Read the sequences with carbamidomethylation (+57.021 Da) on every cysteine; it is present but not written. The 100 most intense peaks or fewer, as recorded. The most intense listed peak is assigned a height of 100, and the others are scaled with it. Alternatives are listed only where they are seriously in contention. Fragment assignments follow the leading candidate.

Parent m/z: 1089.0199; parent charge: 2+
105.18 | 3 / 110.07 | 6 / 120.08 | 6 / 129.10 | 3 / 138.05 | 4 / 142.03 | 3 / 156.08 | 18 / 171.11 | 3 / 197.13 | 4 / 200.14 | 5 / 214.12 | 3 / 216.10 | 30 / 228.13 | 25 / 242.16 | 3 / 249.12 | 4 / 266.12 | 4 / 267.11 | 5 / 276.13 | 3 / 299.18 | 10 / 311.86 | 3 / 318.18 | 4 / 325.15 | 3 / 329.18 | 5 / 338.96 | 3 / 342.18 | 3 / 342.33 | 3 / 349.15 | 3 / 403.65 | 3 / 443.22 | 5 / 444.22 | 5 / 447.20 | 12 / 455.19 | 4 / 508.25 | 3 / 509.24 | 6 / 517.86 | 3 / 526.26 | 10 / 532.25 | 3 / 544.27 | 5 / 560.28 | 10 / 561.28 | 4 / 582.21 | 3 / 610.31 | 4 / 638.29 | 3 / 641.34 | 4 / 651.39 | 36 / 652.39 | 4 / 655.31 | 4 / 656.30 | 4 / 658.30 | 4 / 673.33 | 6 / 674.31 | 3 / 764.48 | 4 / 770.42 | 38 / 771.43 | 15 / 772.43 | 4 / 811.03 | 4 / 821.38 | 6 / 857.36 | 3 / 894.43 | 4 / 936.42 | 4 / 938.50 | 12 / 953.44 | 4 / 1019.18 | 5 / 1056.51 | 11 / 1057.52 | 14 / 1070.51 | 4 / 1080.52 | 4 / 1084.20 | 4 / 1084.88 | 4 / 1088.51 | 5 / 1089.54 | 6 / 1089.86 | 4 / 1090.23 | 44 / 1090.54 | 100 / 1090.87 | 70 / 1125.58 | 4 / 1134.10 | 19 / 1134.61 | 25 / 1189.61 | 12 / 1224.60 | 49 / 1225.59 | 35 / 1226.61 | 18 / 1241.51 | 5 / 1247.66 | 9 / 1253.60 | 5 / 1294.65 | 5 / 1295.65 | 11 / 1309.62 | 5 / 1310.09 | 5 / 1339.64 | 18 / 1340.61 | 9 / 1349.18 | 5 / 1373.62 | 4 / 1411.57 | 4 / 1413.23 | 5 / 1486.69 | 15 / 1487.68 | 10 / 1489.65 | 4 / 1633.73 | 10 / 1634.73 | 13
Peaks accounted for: y12 1224.60 | y6 770.42 | b2 228.13 | y1 156.08 | y13 1339.64 | y14 1486.69 | y6 M+1 771.43 | y10 M+1 1057.52 | y3 447.20 | y10 1056.51 | y4 560.28 | b5-H2O 526.26 | imm F 120.08 | imm H 110.07 | b7-NH3 821.38 | b6-H2O 673.33 | int LNT 329.18 | b4 443.22 | b5 544.27 | y2-NH3 267.11 | a2 200.14 | b8 953.44 | y4 M+1 561.28 | p-NH3++ 1080.52 | y2-H2O 266.12 | b8-NH3 936.42 | y6 M+2 772.43 | int PAGGGD 455.19 | b6-NH3 674.31 | b3-NH3 325.15 | b3 342.18
Matches:
1. NLNTTFFDPAGGGDPILYQH, confident
Formula: C99H141N25O31
Calculated mass: 2176.0225 Da
Precursor mass error: +1.2 ppm
Backbone bonds with an ion: 12 of 19
Taxon: Homo sapiens
Order not fixed by the main ion series: N1-L2, P9-A10, G11-D14, P15-I16, Y18-Q19

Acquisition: The sample derives from Homo sapiens. Spectra were acquired by HCD fragmentation.